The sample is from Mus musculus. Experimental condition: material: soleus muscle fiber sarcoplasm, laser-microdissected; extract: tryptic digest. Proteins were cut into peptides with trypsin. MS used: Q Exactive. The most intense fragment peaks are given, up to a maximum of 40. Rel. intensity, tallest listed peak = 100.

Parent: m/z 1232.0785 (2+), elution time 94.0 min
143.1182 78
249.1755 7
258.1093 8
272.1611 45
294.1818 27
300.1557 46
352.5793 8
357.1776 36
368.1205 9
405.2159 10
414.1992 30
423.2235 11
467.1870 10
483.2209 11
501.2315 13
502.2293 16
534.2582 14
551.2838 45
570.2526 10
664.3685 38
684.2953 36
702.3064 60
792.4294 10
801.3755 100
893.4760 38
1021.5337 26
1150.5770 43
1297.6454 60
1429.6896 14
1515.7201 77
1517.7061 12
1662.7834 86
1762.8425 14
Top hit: (cam)-IEGGSSNVFSMFEQTQIQEFK [75%]
Measured neutral mass: 2462.142 Da
Peaks accounted for: 143.1182: a1, 258.1093: internal EQ, 272.1611: a2, 294.1818: y2, 300.1557: b2, 357.1776: b3, 405.2159: y3-H2O, 414.1992: b4, 423.2235: y3, 483.2209: b5-H2O, 501.2315: b5, 534.2582: y4-NH3, 551.2838: y4, 570.2526: b6-H2O, 664.3685: y5, 684.2953: b7-H2O, 702.3064: b7, 792.4294: y6, 801.3755: b8, 893.4760: y7, 1021.5337: y8, 1150.5770: y9, 1297.6454: y10, 1515.7201: y12, 1662.7834: y13